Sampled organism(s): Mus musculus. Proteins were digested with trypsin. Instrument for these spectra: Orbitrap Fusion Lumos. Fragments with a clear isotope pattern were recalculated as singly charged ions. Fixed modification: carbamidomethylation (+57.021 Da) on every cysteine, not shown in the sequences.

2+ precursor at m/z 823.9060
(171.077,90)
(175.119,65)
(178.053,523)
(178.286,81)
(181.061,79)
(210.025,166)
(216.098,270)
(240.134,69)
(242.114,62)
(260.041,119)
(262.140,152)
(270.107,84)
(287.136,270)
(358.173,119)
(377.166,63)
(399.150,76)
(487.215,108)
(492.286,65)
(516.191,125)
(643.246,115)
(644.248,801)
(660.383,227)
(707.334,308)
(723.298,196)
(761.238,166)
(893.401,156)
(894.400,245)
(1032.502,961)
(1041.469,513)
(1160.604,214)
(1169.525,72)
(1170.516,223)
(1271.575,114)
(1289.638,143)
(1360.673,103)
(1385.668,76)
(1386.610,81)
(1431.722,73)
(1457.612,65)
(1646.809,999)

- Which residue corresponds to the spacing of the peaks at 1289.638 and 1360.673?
  The interval measures 71.035 and matches alanine (A), residue mass 71.037.

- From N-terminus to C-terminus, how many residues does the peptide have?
  It contains 15 residues.

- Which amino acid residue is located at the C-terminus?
  Lysine, K.

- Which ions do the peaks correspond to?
  262.140 y2 +DK
377.166 y3 +D
723.298 y6 +SQM
1032.502 y9 +PLV
1160.604 y10 +K
1289.638 y11 +E
1360.673 y12 +A
1431.722 y13 +A
216.098 b2 +SQ
287.136 b3 +A
358.173 b4 +A
487.215 b5 +E
1385.668 b13
270.107 b3-NH3
1646.809 p

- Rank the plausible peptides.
  * SQAAEKPLVSQMDDK, secure

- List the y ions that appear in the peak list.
  y2, y3, y6, y9, y10, y11, y12 and y13.